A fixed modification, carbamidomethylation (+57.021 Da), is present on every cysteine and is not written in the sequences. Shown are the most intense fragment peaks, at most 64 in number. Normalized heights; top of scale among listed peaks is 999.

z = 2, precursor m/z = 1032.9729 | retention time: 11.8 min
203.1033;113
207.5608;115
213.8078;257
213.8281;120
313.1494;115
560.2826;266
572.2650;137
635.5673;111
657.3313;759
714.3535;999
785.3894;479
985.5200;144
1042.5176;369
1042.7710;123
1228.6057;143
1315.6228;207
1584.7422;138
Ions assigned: 560.2826 (y6+); 657.3313 (y7+); 714.3535 (y8+); 785.3894 (y9+); 985.5200 (y10+); 1042.5176 (y11+); 1228.6057 (y13+); 1315.6228 (y14+); 203.1033 (b2+); 313.1494 (b3-H2O+)
Peptide call: TTQSGQM[Oxidation]SGEGK[Lactyl]AGPPGGSSR
Chance of being right: 40%
Other candidates: something unlisted, probability 60%
Neutral mass: 2063.931 Da

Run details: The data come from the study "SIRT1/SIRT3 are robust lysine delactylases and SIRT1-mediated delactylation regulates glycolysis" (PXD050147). The sample originates from Homo sapiens. Digestion of the proteins employed trypsin. Mass spectrometer: Q Exactive HF. Fragmentation method: HCD.